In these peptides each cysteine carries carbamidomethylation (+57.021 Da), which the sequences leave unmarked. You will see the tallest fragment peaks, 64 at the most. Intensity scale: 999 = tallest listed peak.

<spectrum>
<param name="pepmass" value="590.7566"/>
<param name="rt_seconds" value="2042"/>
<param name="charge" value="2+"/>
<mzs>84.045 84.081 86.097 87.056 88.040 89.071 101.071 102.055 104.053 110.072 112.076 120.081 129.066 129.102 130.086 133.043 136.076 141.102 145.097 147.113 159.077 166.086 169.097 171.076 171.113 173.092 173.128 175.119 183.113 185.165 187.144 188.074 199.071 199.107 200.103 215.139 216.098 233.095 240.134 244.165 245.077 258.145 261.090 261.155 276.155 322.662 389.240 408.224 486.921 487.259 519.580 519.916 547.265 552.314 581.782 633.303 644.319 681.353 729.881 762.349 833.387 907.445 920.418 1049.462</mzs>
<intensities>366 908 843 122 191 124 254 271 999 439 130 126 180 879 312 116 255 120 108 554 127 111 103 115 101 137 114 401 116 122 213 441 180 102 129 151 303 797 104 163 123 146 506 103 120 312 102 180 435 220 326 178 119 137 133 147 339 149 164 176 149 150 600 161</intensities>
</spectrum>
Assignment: MESAEDELEK [very high]
Precursor error: +1.8 ppm
Bond coverage: 8 of 9
Protein: Golgin B1 (golgb1, A0A671VXN4)
Protein's organism: Sparus aurata
Precursor neutral mass: 1179.499 Da
Stretches of unproven order: D6-E7
Peak identities:
* 84.045 = imm. E-H2O
* 84.081 = imm. K-NH3
* 86.097 = imm. L/I
* 88.040 = imm. D
* 102.055 = imm. E
* 104.053 = imm. M
* 129.102 = y1-H2O
* 130.086 = y1-NH3
* 147.113 = y1
* 233.095 = a2
* 258.145 = y2-H2O
* 261.090 = b2
* 276.155 = y2
* 389.240 = y3
* 633.303 = y5
* 762.349 = y6
* 833.387 = y7
* 920.418 = y8
* 1049.462 = y9

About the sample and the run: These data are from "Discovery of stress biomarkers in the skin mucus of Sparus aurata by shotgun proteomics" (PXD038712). Species sampled: Sparus aurata. Recorded for this sample: material: skin mucus; treatment: hypoxia. Enzyme used for proteolysis: trypsin. MS instrument: Q Exactive.